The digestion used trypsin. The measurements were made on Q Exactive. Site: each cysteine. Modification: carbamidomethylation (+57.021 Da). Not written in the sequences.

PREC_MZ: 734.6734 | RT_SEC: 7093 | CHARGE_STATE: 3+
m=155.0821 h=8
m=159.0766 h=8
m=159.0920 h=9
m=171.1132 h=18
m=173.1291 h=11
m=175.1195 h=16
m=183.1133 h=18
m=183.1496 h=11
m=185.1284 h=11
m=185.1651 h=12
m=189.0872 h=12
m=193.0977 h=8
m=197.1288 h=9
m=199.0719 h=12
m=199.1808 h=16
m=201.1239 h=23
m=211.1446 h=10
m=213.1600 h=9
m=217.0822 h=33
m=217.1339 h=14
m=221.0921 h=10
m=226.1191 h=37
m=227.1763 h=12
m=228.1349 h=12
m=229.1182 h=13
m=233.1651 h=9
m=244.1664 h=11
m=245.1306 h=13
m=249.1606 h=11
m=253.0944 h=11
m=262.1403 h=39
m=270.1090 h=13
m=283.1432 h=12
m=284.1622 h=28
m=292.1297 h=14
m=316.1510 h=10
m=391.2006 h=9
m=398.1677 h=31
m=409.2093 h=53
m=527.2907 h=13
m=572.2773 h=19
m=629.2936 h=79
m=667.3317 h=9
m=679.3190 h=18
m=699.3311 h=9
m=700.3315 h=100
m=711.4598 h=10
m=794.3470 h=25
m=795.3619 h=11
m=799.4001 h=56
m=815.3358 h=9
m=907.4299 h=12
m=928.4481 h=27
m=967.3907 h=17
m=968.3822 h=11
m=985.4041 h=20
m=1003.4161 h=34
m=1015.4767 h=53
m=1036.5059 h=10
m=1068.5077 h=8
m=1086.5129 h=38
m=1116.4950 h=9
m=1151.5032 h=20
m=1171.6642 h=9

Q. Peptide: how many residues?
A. Its length is 21 residues.

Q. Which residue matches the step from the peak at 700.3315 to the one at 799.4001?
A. The interval measures 99.0686 and matches valine (V), residue mass 99.0684.

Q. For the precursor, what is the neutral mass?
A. 2200.998 Da, i.e. (m/z − 1.00728) × 3.

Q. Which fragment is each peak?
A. y(2) +DK 262.1403, y(3) +F 409.2093, y(4) +Y 572.2773, y(5) +G 629.2936, y(6) +A 700.3315, y(7) +V 799.4001, y(8) +E 928.4481, y(9) +S 1015.4767, y(10) +A 1086.5129, b(2) +LS 201.1239, b(7) 699.3311, b(10) +CSG 1003.4161, b(11) +L 1116.4950, y(3)-H2O 391.2006, y(10)-H2O 1068.5077, b(2)-H2O 183.1133, b(3)-H2O 284.1622, b(10)-H2O 985.4041, a(2) 173.1291, int AS 159.0766, int GL 171.1132, int LA 185.1284, int ST 189.0872, int GY-CO 193.0977, int SE-H2O 199.0719, int SE 217.0822, int GY 221.0921, int PQ 226.1191, int VAG 228.1349, int EV 229.1182, int PQG 283.1432, int AGY 292.1297, int SEV 316.1510, int PQGD 398.1677

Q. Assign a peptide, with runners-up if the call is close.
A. LSTPQGDCSGLASEVAGYFDK
Estimated confidence: 99%
Alternative assignments: none

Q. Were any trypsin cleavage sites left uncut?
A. Zero missed sites.

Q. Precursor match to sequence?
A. The calculated m/z equals 734.6722; accordingly, the error equals +1.7 ppm.